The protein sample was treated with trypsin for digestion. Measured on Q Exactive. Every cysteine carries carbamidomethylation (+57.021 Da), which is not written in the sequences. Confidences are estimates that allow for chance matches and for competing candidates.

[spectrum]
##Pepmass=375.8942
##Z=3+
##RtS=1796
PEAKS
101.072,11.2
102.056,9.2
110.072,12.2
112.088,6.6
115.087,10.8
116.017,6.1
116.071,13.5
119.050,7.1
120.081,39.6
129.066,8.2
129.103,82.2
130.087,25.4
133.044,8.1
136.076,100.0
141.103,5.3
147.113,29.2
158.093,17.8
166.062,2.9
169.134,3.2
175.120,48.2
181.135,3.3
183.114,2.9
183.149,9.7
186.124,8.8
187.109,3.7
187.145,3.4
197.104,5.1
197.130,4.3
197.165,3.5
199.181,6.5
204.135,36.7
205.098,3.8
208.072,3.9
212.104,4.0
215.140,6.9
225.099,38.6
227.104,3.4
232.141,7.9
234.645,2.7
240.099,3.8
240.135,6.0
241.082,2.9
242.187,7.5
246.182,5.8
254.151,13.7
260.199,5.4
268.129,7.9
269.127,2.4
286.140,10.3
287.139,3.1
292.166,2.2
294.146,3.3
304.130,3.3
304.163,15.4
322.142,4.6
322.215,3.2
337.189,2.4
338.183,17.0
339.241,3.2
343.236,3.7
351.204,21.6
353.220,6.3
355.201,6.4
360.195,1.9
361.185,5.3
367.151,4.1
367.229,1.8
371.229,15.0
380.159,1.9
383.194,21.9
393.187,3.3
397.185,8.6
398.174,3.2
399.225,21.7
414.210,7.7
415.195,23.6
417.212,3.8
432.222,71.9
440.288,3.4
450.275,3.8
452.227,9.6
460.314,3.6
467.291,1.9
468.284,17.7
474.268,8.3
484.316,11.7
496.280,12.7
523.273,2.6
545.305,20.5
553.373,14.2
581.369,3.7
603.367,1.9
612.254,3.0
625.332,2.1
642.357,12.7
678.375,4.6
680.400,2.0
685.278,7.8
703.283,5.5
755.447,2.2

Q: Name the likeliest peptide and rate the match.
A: IKELPIQER - very strong

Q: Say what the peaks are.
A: 101.072 -> immonium Q | 102.056 -> immonium E | 112.088 -> immonium R-NH3 | 158.093 -> y1-NH3 | 175.120 -> y1 | 242.187 -> b2 | 287.139 -> y2-NH3 | 304.163 -> y2 | 343.236 -> a3 | 353.220 -> b3-H2O | 371.229 -> b3 | 414.210 -> y3-H2O | 415.195 -> y3-NH3 | 432.222 -> y3 | 467.291 -> b4-NH3 | 468.284 -> int. KELP | 484.316 -> b4 | 545.305 -> y4 | 553.373 -> a5 | 581.369 -> b5 | 625.332 -> y5-NH3 | 642.357 -> y5 | 755.447 -> y6